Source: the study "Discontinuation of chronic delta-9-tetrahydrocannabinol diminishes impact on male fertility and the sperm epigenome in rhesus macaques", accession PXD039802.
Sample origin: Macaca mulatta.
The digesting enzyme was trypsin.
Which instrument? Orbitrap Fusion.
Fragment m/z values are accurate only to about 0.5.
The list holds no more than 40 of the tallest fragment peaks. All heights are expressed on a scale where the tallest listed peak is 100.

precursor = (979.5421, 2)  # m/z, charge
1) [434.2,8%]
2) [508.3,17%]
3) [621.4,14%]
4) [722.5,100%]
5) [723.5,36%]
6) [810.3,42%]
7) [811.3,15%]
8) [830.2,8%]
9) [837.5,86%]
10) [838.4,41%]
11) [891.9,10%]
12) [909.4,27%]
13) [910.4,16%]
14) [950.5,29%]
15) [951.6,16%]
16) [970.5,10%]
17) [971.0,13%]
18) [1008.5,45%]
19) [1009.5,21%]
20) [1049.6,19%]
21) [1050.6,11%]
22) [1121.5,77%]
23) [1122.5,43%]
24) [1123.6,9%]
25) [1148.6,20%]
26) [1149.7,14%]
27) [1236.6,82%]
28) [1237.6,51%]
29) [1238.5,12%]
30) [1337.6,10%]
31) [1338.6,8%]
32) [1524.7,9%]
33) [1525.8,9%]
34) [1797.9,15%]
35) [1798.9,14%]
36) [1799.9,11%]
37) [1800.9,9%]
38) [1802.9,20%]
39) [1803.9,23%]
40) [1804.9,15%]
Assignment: [TMTpro]-ETC[Carbamidomethyl]DVVIN[Deamidated]TLGK[TMTpro], 99%
Error: +0.5 ppm; Share of listed intensity explained: 84%; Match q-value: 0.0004; Protein: Polymeric immunoglobulin receptor (PIGR, F6WY82); Order taken from the database: T2-D4, G11-K12
Labelled peaks: 722.5 is y4+; 837.5 is y5+; 1236.6 is b8+; 1121.5 is b7+; 1237.6 is b8+ iso1; 1008.5 is b6+; 1122.5 is b7+ iso1; 810.3 is b4+; 838.4 is y5+ iso1; 723.5 is y4+ iso1; 950.5 is y6+; 909.4 is b5+; 1009.5 is b6+ iso1; 1148.6 is y8+; 1049.6 is y7+; 508.3 is y2+; 951.6 is y6+ iso1; 910.4 is b5+ iso1; 811.3 is b4+ iso1; 1149.7 is y8+ iso1; 621.4 is y3+; 1050.6 is y7+ iso1; 1337.6 is b9+; 970.5 is p-H2O++; 1525.8 is y11+ iso1; 1524.7 is y11+; 1338.6 is b9+ iso1; 434.2 is b1+